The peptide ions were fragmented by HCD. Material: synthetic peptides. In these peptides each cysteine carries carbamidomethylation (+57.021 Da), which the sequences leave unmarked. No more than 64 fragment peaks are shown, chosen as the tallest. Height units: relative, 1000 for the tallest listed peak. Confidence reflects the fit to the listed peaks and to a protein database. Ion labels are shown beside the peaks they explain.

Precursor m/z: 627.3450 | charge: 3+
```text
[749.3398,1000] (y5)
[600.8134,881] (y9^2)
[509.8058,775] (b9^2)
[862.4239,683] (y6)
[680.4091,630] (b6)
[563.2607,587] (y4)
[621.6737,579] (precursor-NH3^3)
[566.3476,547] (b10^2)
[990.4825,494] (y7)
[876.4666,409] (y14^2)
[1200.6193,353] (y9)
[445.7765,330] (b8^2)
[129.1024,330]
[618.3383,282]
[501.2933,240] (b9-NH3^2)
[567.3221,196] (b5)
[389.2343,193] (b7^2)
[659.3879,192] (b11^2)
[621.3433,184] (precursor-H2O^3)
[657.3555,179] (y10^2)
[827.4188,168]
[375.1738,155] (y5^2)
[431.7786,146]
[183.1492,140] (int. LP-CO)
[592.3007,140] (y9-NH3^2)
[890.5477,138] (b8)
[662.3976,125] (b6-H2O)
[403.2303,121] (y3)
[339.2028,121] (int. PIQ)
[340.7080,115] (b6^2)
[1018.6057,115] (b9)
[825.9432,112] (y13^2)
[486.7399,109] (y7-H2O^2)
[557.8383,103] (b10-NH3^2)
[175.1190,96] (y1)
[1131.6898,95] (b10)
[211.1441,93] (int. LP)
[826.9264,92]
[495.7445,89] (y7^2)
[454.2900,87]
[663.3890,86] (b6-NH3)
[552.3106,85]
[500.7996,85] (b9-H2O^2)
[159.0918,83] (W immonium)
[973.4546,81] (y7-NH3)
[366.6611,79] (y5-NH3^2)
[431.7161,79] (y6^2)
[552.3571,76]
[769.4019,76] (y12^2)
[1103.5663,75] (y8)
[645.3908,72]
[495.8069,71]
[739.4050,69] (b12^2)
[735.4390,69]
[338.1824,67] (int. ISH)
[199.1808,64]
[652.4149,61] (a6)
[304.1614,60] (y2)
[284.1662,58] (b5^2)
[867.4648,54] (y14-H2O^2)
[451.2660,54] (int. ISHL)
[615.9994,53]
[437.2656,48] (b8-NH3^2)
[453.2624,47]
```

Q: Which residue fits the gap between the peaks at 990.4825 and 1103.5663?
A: Observed difference: 113.0838. Matching residue: leucine or isoleucine (L/I). Residue mass: 113.0841.

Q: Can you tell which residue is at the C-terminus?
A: Arginine, symbol R.

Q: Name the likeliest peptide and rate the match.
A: KTISHLPIQLWCVER
Probability correct: 99%

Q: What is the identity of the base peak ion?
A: m/z 749.3398, ion y5, the last 5 residues (WCVER), charge 1+.

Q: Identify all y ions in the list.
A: y1, y2, y3, y4, y5, y6, y7, y8, y9, y10, y12, y13 and y14.

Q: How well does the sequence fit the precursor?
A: The mass error is -0.3 ppm, as the calculated m/z is 627.3452.

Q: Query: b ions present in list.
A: b5, b6, b7, b8, b9, b10, b11 and b12.